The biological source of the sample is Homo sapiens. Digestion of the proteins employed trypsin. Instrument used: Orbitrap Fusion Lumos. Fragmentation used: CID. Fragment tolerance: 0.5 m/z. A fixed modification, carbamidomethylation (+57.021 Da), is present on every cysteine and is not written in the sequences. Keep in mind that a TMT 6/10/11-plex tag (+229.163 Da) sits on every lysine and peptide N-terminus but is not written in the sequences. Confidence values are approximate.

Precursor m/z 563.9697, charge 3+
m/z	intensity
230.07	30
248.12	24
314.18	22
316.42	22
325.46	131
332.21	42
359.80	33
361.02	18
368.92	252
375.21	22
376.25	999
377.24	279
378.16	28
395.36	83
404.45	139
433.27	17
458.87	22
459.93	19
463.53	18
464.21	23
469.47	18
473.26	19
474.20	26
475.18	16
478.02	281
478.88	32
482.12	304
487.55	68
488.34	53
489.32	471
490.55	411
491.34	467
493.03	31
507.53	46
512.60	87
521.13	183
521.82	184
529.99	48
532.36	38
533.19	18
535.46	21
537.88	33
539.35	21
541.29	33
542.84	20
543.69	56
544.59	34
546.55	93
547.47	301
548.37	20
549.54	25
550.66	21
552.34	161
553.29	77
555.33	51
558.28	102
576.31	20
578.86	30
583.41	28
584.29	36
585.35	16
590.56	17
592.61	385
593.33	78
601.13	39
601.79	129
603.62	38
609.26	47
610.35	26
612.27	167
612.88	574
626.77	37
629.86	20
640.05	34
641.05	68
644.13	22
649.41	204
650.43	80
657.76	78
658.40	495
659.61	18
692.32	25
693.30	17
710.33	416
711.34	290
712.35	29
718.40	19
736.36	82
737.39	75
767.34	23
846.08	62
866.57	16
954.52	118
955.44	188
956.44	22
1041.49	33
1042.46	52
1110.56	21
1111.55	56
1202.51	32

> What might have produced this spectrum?
TDYTPFSCLK
Chance of being right: 99%

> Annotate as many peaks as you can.
y1+ 376.25 | y2+ 489.32 | y3+ 649.41 | y3++ 325.46 | y4+ 736.36 | y4++ 368.92 | y7++ 541.29 | b3+ 609.26 | b4+ 710.33 | b5++ 404.45 | b6+ 954.52 | b6++ 478.02 | b7+ 1041.49 | b7++ 521.13 | b9++ 657.76 | b4-H2O+ 692.32 | b5-H2O++ 395.36 | prec-H2O+++ 558.28 | y1+ M+1 377.24 | y3+ M+1 650.43

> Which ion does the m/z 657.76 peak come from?
Ion b9++ is the peak at m/z 657.76: the first 9 residues (TDYTPFSCL), charge 2+.

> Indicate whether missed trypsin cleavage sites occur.
Zero.